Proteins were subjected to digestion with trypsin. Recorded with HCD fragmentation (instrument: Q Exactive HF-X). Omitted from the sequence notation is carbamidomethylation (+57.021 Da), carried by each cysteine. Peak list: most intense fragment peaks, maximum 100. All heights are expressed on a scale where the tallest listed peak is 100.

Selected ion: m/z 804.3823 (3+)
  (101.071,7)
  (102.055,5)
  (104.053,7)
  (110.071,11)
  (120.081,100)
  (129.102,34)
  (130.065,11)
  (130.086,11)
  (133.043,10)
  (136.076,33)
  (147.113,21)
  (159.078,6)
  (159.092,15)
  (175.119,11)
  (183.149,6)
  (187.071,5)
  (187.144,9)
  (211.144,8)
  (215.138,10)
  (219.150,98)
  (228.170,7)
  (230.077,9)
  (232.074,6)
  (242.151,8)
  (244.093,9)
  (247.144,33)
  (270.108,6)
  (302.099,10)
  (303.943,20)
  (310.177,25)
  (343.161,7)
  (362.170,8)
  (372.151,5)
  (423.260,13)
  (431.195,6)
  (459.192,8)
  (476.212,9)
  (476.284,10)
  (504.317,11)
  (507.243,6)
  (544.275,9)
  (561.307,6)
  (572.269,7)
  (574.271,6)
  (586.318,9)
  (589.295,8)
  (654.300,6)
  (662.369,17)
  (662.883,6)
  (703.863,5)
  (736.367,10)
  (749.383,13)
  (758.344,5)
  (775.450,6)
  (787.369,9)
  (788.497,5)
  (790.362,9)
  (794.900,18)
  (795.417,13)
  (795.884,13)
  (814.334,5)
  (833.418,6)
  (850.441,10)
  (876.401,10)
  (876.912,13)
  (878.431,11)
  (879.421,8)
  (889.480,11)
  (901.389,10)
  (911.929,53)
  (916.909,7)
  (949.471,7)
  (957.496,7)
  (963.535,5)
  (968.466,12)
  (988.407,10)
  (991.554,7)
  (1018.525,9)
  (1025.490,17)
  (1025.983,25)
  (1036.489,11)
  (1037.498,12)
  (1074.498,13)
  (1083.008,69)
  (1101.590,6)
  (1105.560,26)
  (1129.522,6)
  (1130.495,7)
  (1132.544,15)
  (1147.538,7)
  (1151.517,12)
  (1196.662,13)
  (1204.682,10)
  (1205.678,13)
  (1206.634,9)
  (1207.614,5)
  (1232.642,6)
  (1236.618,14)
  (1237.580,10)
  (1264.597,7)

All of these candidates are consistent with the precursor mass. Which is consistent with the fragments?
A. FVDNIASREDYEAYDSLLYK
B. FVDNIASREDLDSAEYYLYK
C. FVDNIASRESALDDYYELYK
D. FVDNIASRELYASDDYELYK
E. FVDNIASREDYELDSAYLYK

Option B, FVDNIASREDLDSAEYYLYK.

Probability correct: 0.99
Fragment ions: F immonium at 120.081, a2 at 219.150, y18²⁺ at 1083.008, y15²⁺ at 911.929, y1-H2O at 129.102, Y immonium at 136.076, b2 at 247.144, y17²⁺ M+1 at 1025.983, y2 at 310.177, y1 at 147.113, y17²⁺ at 1025.490, y19²⁺ at 1132.544, y3 at 423.260, y5 at 749.383, y18-NH3²⁺ at 1074.498, y16²⁺ at 968.466, y9 at 1151.517, y8 M+1 at 1037.498, y6 at 878.431, y1-NH3 at 130.086, y8 at 1036.489, y14²⁺ at 876.401, b4 at 476.212, int DN at 230.077, y4 at 586.318, b3 at 362.170, b5 at 589.295, b4-NH3 at 459.192, int DNI at 343.161, b10-NH3 at 1130.495, b5-NH3 at 572.269, y10 at 1264.597, y7 at 949.471, b10 at 1147.538, b10-H2O at 1129.522, b10²⁺ at 574.271, int AS at 159.078, b14-H2O²⁺ at 758.344, E immonium at 102.055